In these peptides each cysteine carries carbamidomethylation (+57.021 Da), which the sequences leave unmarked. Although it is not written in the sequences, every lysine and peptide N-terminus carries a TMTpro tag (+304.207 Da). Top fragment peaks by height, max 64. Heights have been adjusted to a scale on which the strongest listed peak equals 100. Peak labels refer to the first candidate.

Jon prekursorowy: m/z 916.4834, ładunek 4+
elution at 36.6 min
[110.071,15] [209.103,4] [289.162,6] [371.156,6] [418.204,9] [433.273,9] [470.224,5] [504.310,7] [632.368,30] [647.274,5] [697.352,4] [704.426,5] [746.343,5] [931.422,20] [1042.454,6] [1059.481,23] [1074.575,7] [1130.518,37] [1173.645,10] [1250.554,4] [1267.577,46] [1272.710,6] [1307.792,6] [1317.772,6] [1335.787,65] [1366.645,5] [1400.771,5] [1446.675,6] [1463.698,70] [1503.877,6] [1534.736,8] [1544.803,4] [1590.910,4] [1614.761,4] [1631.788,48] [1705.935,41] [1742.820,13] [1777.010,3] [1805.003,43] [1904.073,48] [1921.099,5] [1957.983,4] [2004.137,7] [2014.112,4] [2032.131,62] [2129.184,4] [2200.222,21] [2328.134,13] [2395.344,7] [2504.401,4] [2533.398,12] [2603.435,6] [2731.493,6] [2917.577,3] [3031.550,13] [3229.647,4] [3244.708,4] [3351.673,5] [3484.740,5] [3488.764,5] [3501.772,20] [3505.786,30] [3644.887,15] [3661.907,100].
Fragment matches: [(289.16, "y2"), (418.20, "y3"), (647.27, "y5"), (746.34, "y6"), (931.42, "y8"), (1059.48, "y9"), (1130.52, "y10"), (1267.58, "y11"), (1366.65, "y12"), (1463.70, "y13"), (1534.74, "y14"), (1631.79, "y15"), (1957.98, "y18"), (2328.13, "y22"), (3031.55, "y26"), (433.27, "b1"), (504.31, "b2"), (632.37, "b3"), (1335.79, "b7"), (1503.88, "b9"), (1590.91, "b10"), (1705.94, "b11"), (1805.00, "b12"), (1904.07, "b13"), (2032.13, "b14"), (2129.18, "b15"), (2200.22, "b16"), (2533.40, "b19"), (2917.58, "b23"), (1042.45, "y9-NH3"), (1250.55, "y11-NH3"), (1446.68, "y13-NH3"), (1614.76, "y15-NH3"), (1742.82, "y16-NH3"), (1317.77, "b7-H2O"), (2014.11, "b14-H2O"), (1307.79, "a7"), (1777.01, "a12"), (2004.14, "a14"), (209.10, "internal-HA"), (371.16, "internal-PASD"), (470.22, "internal-PASDV"), (704.43, "internal-PSSK"), (110.07, "imm H")]
Best match: QAQPSSKPASDVVQPAPVHAQGQVNDENR (0.99)
Modifications: only the fixed ones; Chemical formula: C143[13C]14H254N44[15N]4O52; Calculated mass: 3661.9058 Da; Error: -0.4 ppm; Bond coverage: 21 of 28; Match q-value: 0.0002; Species: Rattus norvegicus

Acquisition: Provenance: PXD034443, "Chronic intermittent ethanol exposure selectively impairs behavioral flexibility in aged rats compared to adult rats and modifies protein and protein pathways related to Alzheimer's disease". organism=Rattus norvegicus. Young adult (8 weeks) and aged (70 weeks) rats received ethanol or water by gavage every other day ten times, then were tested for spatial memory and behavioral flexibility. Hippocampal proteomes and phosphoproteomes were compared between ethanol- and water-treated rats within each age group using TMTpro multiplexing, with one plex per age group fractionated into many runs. Sample details: material: hippocampus; time: young adult (8 weeks old at start); tmt mix: ethanol gavage and water gavage rats; fraction: 21. The proteins had been digested by trypsin. The experiment used Q Exactive HF as its mass spectrometer.